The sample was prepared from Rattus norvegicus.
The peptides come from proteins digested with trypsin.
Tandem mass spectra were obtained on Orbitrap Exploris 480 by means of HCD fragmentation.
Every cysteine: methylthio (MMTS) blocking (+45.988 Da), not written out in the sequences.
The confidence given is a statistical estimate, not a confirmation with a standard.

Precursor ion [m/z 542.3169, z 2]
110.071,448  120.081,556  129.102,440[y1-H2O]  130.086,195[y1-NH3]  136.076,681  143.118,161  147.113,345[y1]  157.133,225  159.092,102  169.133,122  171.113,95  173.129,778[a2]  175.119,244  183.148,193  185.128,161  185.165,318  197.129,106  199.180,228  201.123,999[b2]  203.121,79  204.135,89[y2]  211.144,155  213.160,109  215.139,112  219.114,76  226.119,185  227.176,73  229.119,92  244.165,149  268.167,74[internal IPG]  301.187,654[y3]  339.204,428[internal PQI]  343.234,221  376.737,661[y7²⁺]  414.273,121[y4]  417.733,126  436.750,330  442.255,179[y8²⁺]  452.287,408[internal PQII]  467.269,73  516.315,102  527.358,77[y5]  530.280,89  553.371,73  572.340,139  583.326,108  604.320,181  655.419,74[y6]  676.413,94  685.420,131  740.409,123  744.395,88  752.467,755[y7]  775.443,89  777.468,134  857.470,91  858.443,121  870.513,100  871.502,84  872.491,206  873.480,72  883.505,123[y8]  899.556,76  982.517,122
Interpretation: SLMPQIIPGK (secure, 99%)
Modified residues: none; Formula: C49H86N12O13S; Theoretical neutral mass: 1082.6158 Da; Mass error: +3.2 ppm; Explained intensity: 46%; Bond coverage: 8 of 9; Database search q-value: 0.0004; Source protein: Protein O-mannosyl-transferase TMTC3 (Tmtc3, A6IG92); Residues whose order the peaks leave open: S1-L2